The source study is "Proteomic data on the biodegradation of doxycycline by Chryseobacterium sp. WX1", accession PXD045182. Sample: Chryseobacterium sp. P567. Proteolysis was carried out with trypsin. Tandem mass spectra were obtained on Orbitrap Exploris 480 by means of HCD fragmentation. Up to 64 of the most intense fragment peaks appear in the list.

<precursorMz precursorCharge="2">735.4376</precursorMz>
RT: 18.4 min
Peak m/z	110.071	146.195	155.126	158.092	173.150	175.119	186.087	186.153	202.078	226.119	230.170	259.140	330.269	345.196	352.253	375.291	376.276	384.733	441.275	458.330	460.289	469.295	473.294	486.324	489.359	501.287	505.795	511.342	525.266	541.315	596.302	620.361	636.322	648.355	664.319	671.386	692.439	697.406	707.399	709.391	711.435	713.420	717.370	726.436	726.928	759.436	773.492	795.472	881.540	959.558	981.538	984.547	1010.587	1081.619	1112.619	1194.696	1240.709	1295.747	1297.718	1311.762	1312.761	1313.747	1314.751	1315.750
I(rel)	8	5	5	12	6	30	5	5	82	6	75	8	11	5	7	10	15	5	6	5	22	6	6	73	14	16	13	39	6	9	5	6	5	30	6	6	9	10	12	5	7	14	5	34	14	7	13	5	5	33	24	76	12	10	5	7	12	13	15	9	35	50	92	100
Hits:
#1 K(+229.16)QPQGLEAITR 80%
#2 (+229.16)-KQPQGLEAITR 10%
The fragments leave the site open.
Source protein: TonB-dependent siderophore receptor (EU348_12360, A0A411DNI3); Location: 43-53
Annotation under the best match: y1-NH3 158.092; y1 175.119; intact tag 230.170; y2-NH3 259.140; a1 330.269; b5^2 384.733; b6^2 441.275; a2 458.330; y4 460.289; b2-NH3 469.295; b2 486.324; b7^2 505.795; int. PQGLE 525.266; b8^2 541.315; int. PQGLEA 596.302; b4 711.435; precursor-H2O^2 726.436; precursor-NH3^2 726.928; y7 759.436; b6 881.540; y9 984.547; b7 1010.587; b8 1081.619; b9 1194.696; b10 1295.747